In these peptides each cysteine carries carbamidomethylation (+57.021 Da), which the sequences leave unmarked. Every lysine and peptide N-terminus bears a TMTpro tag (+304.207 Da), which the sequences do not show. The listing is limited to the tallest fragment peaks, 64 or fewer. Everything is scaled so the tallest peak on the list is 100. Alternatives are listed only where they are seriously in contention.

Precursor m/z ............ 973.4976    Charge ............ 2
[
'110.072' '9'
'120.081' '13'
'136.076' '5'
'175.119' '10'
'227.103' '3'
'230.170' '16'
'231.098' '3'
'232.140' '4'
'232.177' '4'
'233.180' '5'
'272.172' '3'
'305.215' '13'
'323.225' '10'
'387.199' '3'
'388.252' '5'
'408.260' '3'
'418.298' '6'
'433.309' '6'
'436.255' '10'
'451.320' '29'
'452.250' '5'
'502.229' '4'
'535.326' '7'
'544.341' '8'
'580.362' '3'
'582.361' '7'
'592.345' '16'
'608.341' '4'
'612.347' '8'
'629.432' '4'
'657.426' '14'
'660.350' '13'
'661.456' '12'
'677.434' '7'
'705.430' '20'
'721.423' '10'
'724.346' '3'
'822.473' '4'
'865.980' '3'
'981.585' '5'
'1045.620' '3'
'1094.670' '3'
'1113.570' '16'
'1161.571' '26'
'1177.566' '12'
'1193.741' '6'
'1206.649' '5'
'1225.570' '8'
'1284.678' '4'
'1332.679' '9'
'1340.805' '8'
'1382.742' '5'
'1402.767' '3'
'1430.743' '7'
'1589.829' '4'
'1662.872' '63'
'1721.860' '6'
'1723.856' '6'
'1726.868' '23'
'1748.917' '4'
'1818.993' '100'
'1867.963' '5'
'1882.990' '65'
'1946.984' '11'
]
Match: MVGIPAAFDM(ox)M(ox)LTGR
Conf.: 40%
Alternatives: M(ox)VGIPAAFDMM(ox)LTGR 25%; M(ox)VGIPAAFDM(ox)MLTGR 20%
The site of the modification is ambiguous.
From protein: Trifunctional enzyme subunit alpha, mitochondrial (HADHA, A0A9F2NGY9); Protein positions: 197-211; Organism: Python bivittatus; Observed mass: 1944.981 Da
Marked peaks (first sequence):
mz,ion
120.081,imm. F
175.119,y1
232.140,y2
305.215,cleaved tag
408.260,a1
436.255,b1
535.326,b2
592.345,b3
677.434,a4
705.430,b4
1177.566,y11-CH4SO
1206.649,b9

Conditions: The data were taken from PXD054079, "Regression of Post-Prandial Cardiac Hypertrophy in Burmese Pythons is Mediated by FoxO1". The sample was obtained from Python bivittatus. Recorded for this sample: material: heart ventricle tissue; mixed: pooled feeding timepoints (TMT multiplex). Digestion enzyme: trypsin. The experiment used Q Exactive HF-X as its mass spectrometer. Fragment m/z values are singly charged equivalents where a charge could be assigned, and as recorded otherwise.